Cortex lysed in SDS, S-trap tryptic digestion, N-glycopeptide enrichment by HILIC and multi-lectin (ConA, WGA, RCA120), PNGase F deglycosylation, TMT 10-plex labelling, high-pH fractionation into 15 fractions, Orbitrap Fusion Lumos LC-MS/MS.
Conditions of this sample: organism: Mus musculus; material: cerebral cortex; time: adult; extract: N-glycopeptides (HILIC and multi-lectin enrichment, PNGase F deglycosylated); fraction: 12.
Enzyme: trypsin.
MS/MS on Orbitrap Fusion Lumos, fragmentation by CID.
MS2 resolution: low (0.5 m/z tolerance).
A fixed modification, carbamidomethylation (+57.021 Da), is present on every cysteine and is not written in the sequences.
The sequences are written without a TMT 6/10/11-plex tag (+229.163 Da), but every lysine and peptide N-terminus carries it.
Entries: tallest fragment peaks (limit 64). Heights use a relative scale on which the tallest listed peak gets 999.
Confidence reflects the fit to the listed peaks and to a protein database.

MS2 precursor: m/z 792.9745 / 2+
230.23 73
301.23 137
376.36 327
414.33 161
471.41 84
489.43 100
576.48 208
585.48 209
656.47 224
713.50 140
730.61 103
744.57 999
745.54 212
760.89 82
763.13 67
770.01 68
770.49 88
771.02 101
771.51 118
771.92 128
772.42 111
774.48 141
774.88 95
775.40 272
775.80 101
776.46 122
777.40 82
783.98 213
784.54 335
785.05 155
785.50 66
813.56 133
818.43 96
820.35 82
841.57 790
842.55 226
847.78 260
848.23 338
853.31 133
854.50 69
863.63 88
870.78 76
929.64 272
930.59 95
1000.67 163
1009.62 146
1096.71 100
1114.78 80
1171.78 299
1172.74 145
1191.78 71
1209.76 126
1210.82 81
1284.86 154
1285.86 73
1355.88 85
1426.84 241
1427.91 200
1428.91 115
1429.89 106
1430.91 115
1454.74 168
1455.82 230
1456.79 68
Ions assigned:
y5	744.57
b7	841.57
y1	376.36
y10	1171.78
y7	929.64
b7 iso1	842.55
b5	656.47
precursor-H2O++	783.98
y5 iso1	745.54
b4	585.48
y3	576.48
y8	1000.67
b2	414.33
y11	1284.86
b9	1009.62
y10 iso1	1172.74
b6	713.50
b1	301.23
a7	813.56
b11	1209.76
y2	489.43
b10	1096.71
y7 iso1	930.59
b3	471.41
b11 iso1	1210.82
y9	1114.78
y11 iso1	1285.86
b11-H2O	1191.78
Likeliest peptide: AIGNAGQPASIK, 0.99
Modified residues: only the fixed ones | Chemical formula: C64[13C]8H123N17[15N]2O20 | Precursor error: -3.6 ppm | Matched intensity: 56% | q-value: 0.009 | Measured neutral mass: 1583.934 Da | Residues whose order the peaks leave open: P8-A9